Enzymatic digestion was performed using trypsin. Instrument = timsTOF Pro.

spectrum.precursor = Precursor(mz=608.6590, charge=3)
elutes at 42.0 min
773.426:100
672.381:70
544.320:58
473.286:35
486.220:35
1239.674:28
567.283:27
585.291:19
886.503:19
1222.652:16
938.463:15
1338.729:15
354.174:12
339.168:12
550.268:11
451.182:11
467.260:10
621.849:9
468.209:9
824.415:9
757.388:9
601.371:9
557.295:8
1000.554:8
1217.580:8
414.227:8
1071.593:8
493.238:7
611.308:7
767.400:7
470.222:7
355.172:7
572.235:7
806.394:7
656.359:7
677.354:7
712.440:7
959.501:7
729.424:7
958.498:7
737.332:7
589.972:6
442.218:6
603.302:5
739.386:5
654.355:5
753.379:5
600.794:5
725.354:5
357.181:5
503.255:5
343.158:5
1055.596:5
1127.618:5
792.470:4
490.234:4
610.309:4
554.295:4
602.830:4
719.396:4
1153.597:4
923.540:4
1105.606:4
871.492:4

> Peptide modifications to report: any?
Modifications to report: none.

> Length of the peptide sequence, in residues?
It contains 17 residues.

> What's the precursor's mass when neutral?
The neutral mass is 1822.955 Da, from (m/z − 1.00728) × 3.

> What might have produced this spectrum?
ELNEVPAANITQALQGR (prob. 99%)

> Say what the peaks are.
b3-H2O+: 339.17
b3+: 357.18
int. PAANI: 467.26
b4-H2O+: 468.21
y4+: 473.29
b4+: 486.22
y5+: 544.32
a5+: 557.30
b5-H2O+: 567.28
b5+: 585.29
y6+: 672.38
b7+: 753.38
y7+: 773.43
b8-H2O+: 806.39
b8+: 824.42
y8+: 886.50
b9+: 938.46
y9+: 1000.55
y10+: 1071.59
y12-NH3+: 1222.65
y12+: 1239.67

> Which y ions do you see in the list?
y4, y5, y6, y7, y8, y9, y10 and y12.

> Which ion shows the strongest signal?
Peak m/z 773.426 -> y7+: the last 7 residues (TQALQGR), charge 1+.

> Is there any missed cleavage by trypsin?
Missed cleavages: none.

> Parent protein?
TonB-linked outer membrane protein, SusC/RagA family (SAMN05444388_11739, A0A1M5VFT2), residues 136 to 152.